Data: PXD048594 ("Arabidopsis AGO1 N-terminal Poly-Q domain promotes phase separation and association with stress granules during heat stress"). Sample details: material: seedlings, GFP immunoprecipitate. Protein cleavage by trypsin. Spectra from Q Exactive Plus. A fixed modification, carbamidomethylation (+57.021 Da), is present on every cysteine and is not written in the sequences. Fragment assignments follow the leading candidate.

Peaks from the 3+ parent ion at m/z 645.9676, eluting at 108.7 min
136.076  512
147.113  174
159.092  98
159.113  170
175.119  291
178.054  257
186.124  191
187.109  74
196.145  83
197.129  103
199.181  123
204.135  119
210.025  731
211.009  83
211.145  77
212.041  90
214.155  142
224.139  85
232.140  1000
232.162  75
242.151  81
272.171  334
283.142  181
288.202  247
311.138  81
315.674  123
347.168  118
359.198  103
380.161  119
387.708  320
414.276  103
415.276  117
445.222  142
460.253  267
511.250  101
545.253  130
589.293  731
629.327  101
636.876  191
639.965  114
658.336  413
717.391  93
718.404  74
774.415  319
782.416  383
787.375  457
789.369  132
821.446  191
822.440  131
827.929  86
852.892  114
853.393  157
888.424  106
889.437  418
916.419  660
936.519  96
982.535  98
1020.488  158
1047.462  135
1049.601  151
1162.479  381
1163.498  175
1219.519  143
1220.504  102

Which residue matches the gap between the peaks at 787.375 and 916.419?
Between the peaks lies a gap of 129.044, matching glutamate (E), for which the residue mass is 129.043.

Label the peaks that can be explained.
175.119 = y1, 232.140 = y2, 347.168 = y3, 460.253 = y4, 589.293 = y5, 717.391 = y6, 359.198 = y6++, 774.415 = y7, 387.708 = y7++, 889.437 = y8, 445.222 = y8++, 1020.488 = y9, 789.369 = y14++, 545.253 = b5, 658.336 = b6, 787.375 = b7, 916.419 = b8, 1047.462 = b9, 1162.479 = b10, 1219.519 = b11, 852.892 = b15++, 888.424 = a8, 639.965 = p-H2O+++, 186.124 = internal GK, 853.393 = b15++ isotope

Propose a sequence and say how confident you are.
AMRDAIEEMN(+0.98)GKELDGR [almost certain]

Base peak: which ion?
m/z: 232.140 | Ion: y2 | Description: the last 2 residues (GR), charge 1+

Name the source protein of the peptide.
Glycine-rich RNA-binding protein 8 (RBG8, Q03251), residues 59 to 75; number of other genes with the same peptide: 3.